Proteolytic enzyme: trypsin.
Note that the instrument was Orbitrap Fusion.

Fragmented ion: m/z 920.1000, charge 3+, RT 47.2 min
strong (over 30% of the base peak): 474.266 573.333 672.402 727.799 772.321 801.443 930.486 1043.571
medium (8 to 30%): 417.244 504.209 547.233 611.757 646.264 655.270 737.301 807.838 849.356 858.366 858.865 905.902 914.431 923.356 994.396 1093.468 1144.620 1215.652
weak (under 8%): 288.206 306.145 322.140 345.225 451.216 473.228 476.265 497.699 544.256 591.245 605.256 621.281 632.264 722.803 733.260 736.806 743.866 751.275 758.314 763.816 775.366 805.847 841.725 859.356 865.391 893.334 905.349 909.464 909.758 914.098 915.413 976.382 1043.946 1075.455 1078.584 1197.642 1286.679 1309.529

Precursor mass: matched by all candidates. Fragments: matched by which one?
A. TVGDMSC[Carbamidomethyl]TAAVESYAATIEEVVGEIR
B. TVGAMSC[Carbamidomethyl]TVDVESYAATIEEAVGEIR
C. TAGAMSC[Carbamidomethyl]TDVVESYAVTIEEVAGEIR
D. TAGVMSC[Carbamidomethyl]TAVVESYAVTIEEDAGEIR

Answer: A

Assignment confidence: 0.99
Fragment annotation: 288.21 y2, 417.24 y3, 474.27 y4, 573.33 y5, 672.40 y6, 801.44 y7, 930.49 y8, 1043.57 y9, 1144.62 y10, 1215.65 y11, 1286.68 y12, 504.21 b5, 591.25 b6, 751.28 b7, 923.36 b9, 994.40 b10, 1093.47 b11, 1309.53 b13, 1197.64 y11-H2O, 909.46 y17-H2O++, 733.26 b7-H2O, 905.35 b9-H2O, 976.38 b10-H2O, 1075.46 b11-H2O, 914.10 precursor-H2O+++, 914.43 precursor-NH3+++, 306.15 internal-YAA, 322.14 internal-SYA